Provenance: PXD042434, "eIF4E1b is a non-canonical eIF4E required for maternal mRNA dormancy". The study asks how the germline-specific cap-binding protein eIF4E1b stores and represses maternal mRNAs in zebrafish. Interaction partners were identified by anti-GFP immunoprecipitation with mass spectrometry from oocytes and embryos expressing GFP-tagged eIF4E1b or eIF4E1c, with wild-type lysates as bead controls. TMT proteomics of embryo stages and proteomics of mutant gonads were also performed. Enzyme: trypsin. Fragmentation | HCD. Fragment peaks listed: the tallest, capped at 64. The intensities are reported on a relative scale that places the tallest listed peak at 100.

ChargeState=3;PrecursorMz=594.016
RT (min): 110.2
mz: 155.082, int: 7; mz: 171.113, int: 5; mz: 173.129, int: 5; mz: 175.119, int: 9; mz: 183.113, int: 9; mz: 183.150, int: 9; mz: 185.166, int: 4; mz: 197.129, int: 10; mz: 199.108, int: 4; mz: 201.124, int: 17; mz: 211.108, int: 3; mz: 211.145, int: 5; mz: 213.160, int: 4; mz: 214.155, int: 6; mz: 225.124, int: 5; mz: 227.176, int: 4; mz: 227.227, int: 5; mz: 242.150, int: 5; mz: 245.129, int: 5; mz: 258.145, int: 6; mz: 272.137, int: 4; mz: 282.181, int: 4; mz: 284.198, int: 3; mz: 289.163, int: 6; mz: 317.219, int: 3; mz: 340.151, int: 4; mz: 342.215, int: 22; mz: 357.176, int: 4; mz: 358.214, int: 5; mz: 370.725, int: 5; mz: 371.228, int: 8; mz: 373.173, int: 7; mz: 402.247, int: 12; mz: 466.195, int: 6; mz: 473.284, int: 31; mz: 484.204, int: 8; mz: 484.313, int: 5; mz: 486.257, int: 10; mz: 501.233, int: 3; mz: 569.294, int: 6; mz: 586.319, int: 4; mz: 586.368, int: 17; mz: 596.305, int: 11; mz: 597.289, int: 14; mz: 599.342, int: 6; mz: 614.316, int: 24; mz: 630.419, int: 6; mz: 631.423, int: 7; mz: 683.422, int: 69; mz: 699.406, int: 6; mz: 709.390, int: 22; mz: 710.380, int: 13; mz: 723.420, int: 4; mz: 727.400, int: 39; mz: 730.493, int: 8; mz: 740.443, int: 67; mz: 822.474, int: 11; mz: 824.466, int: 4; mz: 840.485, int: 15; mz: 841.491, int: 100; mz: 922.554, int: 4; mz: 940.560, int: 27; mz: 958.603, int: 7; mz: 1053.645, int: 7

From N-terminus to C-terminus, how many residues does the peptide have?
Peptide length = 17 residues.

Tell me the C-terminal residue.
R, that is, arginine.

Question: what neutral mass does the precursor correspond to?
Take the m/z, subtract 1.00728, multiply what remains by 3, and you get 1779.026 Da.

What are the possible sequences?
QLDSGLLLVTGPLAINR
Chance of being right: 99%

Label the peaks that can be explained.
175.119  y1+
289.163  y2+
402.247  y3+
473.284  y4+
586.368  y5+
683.422  y6+
342.215  y6++
740.443  y7+
370.725  y7++
841.491  y8+
940.560  y9+
1053.645  y10+
242.150  b2+
357.176  b3+
501.233  b5+
614.316  b6+
727.400  b7+
840.485  b8+
272.137  y2-NH3+
723.420  y7-NH3+
824.466  y8-NH3+
922.554  y9-H2O+
225.124  b2-NH3+
340.151  b3-NH3+
484.204  b5-NH3+
596.305  b6-H2O+
597.289  b6-NH3+
709.390  b7-H2O+
710.380  b7-NH3+
822.474  b8-H2O+
214.155  a2+
586.319  a6+
699.406  a7+
155.082  GP internal
171.113  GL internal
173.129  VT-CO internal
183.113  VT-H2O internal
183.150  PL-CO internal
185.166  LV-CO internal
201.124  VT internal
211.145  PL internal
213.160  LV internal
227.176  LL internal
258.145  SGL internal
282.181  PLA internal
284.198  GLL internal
371.228  SGLL internal
373.173  LDSG internal

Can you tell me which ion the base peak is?
m/z 841.491 corresponds to y8+, i.e. the last 8 residues (TGPLAINR), charge 1+.